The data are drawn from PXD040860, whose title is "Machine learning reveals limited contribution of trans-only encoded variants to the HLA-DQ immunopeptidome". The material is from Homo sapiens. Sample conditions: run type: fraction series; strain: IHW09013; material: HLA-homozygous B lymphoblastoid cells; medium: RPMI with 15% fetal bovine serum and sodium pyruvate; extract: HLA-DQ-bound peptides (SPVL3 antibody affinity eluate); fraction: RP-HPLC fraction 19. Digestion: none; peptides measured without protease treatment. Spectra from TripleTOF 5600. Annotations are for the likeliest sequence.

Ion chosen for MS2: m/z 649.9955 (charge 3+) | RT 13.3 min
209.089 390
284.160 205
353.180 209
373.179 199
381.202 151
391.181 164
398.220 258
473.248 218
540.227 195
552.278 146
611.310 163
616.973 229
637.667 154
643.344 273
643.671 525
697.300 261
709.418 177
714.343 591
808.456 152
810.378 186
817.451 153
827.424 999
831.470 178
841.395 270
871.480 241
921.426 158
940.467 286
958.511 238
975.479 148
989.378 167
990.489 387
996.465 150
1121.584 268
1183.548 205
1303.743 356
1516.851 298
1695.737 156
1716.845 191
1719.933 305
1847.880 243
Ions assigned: 398.220 [y(3) +NHK]; 611.310 [y(5) +NV]; 714.343 [y(6) +C]; 827.424 [y(7) +I]; 990.489 [y(8) +Y]; 616.973 [y(17)^3+]; 284.160 [b(3) +VPS]; 958.511 [b(10)]; 1121.584 [b(11) +Y]; 381.202 [y(3)-NH3]; 697.300 [y(6)-NH3]; 810.378 [y(7)-NH3]; 353.180 [b(4)-H2O]; 940.467 [b(10)-H2O]
Likeliest peptide: VPSSSLGTQTYICNVNHK 90%
Monoisotopic mass: 1946.9520 Da
Share of listed intensity explained: 43%
Bonds covered: 7 of 17
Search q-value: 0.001
Observed mass: 1946.965 Da
Order not fixed by the main ion series: P2-S3, S4-T10, N14-V15, N16-K18